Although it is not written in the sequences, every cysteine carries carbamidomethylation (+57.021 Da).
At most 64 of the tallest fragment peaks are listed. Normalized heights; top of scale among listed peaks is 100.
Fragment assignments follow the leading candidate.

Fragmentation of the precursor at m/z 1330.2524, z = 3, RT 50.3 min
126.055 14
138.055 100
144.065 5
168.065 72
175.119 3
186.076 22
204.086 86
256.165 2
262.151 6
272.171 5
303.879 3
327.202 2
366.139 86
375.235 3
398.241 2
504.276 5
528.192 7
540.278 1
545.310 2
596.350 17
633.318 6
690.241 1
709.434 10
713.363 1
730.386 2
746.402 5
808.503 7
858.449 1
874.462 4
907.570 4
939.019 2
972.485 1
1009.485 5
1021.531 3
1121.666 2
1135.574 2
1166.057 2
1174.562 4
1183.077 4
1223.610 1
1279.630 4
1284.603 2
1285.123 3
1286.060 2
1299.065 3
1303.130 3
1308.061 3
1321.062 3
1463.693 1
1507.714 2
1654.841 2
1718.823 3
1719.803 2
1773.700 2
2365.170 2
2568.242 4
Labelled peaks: 175.119 = y1 | 262.151 = y2 | 375.235 = y3 | 504.276 = y4 | 633.318 = y5 | 746.402 = y6 | 874.462 = y7 | 1021.531 = y8 | 1135.574 = y9 | 1279.630 = y11 | 1507.714 = y13 | 256.165 = b3 | 327.202 = b4 | 398.241 = b5 | 545.310 = b6 | 730.386 = b8 | 858.449 = b9 | 972.485 = b10 | 713.363 = b8-NH3 | 138.055 = ox HexNAc fragment | 144.065 = ox HexNAc fragment | 168.065 = ox HexNAc-2H2O | 186.076 = ox HexNAc-H2O | 204.086 = ox HexNAc | 366.139 = ox HexHexNAc | 528.192 = ox Hex2HexNAc | 1183.077 = Y0(2+) | 2365.170 = Y0 | 2568.242 = Y1
Peptide: AALAAFNAQNN(HexNAc4Hex5)GSNFQLEEISR via the M+1 peak
Conf.: 0.90
Modifications: an N-glycan of composition HexNAc4Hex5 on N11
Formula: C163H259N35O80
Theoretical neutral mass: 3986.7274 Da
Explained intensity: 80%
Bonds covered: 17 of 21
Protein's organism: Homo sapiens
Precursor neutral mass: 3987.735 Da (M+1 peak)
Stretches of unproven order: A1-L3, N7-A8, G12-S13

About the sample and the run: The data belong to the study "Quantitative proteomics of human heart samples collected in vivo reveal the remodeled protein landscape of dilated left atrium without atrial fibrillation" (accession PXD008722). Material from Homo sapiens was analysed. Conditions of this sample: material: right atrium biopsy; clinical group: mitral valve regurgitation; fraction: 3. The protease here was trypsin. The instrument was Q Exactive, and the fragmentation method was HCD.